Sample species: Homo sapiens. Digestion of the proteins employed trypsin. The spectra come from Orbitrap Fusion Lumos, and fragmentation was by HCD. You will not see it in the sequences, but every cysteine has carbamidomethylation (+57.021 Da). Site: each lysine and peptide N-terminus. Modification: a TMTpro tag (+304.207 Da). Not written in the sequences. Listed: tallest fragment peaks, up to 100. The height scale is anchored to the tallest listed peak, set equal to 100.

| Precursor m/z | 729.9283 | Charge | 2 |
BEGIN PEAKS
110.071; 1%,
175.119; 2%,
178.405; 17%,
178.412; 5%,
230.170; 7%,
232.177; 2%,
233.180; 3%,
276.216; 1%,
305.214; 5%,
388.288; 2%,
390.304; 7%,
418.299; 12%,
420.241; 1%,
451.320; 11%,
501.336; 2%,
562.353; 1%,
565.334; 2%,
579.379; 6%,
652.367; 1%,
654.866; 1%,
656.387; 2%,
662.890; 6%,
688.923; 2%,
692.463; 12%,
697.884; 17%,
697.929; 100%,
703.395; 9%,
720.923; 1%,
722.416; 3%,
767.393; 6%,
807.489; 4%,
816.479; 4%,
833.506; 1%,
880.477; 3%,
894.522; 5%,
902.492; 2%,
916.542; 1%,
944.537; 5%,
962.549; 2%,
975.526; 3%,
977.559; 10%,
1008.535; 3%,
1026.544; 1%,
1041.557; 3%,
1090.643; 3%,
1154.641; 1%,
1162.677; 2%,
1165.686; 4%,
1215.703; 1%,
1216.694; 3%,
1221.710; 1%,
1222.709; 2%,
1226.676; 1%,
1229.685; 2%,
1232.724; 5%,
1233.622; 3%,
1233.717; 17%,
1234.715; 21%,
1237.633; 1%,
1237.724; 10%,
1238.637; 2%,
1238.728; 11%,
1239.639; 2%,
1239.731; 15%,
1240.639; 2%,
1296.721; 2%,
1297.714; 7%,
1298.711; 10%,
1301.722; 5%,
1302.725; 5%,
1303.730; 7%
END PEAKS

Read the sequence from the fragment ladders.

The precursor has m/z 729.9283 and charge 2+, which gives a neutral mass of 1457.842 Da.

The y ladder begins at 19.018 (water plus a proton) and is read from the C-terminus:
y1 451.320: +432.302 = K(+304.21)
y2 579.379: +128.059 = Q
y3 692.463: +113.084 = L/I
y4 807.489: +115.026 = D
y5 894.522: +87.033 = S
y6 1041.557: +147.035 = M(+15.99)
Step from the final y ion to the whole peptide (MH+): 417.29 = L/I with the terminal +304.21

b series, read from the N-terminus, beginning at a proton (1.007):
b1 418.299: +417.292 = L/I with the terminal +304.21
b2 565.334: +147.035 = M(+15.99)
b3 652.367: +87.033 = S
b4 767.393: +115.026 = D
b5 880.477: +113.084 = L/I
b6 1008.535: +128.058 = Q
MH+ minus water minus the last b ion: 432.30 = K(+304.21)

So the match is LM(ox)SDLQK, and its mass works out to 1457.841 Da. Note that the steps do not separate L from I.

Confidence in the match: near certain
Fragment assignments:
- cleaved tag, 305.214
- a1, 390.304
- b1, 418.299
- y1, 451.320
- b2-CH4SO, 501.336
- y2-NH3, 562.353
- b2, 565.334
- y2, 579.379
- b3, 652.367
- y3, 692.463
- p-CH4SO^2, 697.929
- b4-CH4SO, 703.395
- p-H2O^2, 720.923
- b4, 767.393
- y4, 807.489
- b5-CH4SO, 816.479
- b5, 880.477
- y5, 894.522
- b6-CH4SO, 944.537
- y6-CH4SO, 977.559
- b6, 1008.535
- y6, 1041.557